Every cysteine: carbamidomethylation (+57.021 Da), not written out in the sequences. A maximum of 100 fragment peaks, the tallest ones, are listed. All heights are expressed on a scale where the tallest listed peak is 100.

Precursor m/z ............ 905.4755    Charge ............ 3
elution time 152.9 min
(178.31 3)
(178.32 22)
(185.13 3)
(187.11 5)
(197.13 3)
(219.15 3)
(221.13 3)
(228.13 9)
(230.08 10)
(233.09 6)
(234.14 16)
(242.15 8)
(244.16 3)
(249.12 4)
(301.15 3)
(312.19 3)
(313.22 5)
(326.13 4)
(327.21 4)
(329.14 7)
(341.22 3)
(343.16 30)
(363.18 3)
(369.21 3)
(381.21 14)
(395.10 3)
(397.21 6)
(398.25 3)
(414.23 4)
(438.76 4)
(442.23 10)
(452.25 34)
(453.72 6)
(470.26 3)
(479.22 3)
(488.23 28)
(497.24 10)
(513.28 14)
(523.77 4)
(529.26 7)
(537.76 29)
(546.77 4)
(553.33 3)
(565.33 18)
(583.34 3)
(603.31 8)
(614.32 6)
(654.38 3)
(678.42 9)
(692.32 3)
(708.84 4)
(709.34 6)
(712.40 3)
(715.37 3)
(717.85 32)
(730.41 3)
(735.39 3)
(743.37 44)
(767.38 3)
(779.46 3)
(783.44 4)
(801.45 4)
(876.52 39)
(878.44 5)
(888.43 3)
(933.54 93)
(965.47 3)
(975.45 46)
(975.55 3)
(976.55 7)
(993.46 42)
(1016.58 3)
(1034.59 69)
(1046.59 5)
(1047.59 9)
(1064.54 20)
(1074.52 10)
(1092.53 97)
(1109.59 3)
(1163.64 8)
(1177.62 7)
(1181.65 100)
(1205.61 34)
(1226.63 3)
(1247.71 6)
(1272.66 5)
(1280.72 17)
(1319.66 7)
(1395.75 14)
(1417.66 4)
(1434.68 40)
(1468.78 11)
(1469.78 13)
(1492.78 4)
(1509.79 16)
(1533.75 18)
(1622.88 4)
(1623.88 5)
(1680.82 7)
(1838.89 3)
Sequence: RAVADTEYSVLNDVFTGPTLIAFSK (secure, 99%)
Calculated mass: 2713.3963 Da; Precursor mass error: +3.1 ppm; Bonds covered: 21 of 24; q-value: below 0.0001; Observed mass: 2713.405 Da; Residues the ladder does not order: R1-V3, S24-K25
Fragment matches:
y2+ 234.14
y3+ 381.21
y4+ 452.25
y5+ 565.33
y6+ 678.42
y7+ 779.46
y8+ 876.52
y8++ 438.76
y9+ 933.54
y10+ 1034.59
y11+ 1181.65
y12+ 1280.72
y13+ 1395.75
y14+ 1509.79
y15+ 1622.88
b3+ 327.21
b4+ 398.25
b5+ 513.28
b6+ 614.32
b7+ 743.37
b8++ 453.72
b9+ 993.46
b9++ 497.24
b10+ 1092.53
b10++ 546.77
b11+ 1205.61
b11++ 603.31
b12+ 1319.66
b13+ 1434.68
b13++ 717.85
b14+ 1533.75
b14++ 767.38
b15+ 1680.82
b17+ 1838.89
y10-H2O+ 1016.58
y11-H2O+ 1163.64
y14-NH3+ 1492.78
b7-H2O++ 363.18
b8-H2O+ 888.43
b9-H2O+ 975.45
b9-H2O++ 488.23
b10-H2O+ 1074.52
b10-H2O++ 537.76
b13-NH3+ 1417.66
b13-H2O++ 708.84
b13-NH3++ 709.34
a7+ 715.37
a9+ 965.47
a10+ 1064.54
a11+ 1177.62
internal IA 185.13
internal SV 187.11
internal FT-CO 221.13
internal LN 228.13
internal ND 230.08
internal AVA 242.15
internal FT 249.12
internal PTL 312.19
internal NDV 329.14
internal LND 343.16
internal GPTL 369.21
internal SVLN 414.23
internal VLND 442.23
y15+ isotope 1623.88

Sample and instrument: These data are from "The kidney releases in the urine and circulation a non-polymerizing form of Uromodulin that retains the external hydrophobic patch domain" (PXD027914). Conditions of this sample: organism: Homo sapiens; method: Orbitrap Fusion Lumos, trypsin digest, EThcD. The digestion used trypsin. Fragment ions were generated by HCD.